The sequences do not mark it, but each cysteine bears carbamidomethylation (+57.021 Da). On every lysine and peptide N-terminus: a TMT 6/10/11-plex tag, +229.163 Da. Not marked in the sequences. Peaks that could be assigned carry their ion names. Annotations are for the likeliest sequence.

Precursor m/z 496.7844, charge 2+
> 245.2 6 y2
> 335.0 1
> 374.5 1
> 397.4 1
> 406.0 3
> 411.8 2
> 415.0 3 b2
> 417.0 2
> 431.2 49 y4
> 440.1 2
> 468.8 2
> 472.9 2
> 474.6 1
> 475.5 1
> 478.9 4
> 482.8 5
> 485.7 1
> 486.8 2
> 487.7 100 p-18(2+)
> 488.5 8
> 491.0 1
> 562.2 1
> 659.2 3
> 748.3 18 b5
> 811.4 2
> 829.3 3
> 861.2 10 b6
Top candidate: QGFGELL 95%
Modified residues: only the fixed ones | Calculated monoisotopic mass: 991.5541 Da | Share of listed intensity explained: 79% | Bonds covered: 4 of 6 | From protein: DNA repair nuclease/redox regulator APEX1 (Apex1, P28352) | Location: 237-243 | Cleavage: one end was not made by the enzyme

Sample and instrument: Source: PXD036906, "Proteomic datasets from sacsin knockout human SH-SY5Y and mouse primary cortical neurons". This one is from Mus musculus. Enzyme: trypsin. Fragmentation = CID. The fragment scans are low resolution (about ±0.5 m/z).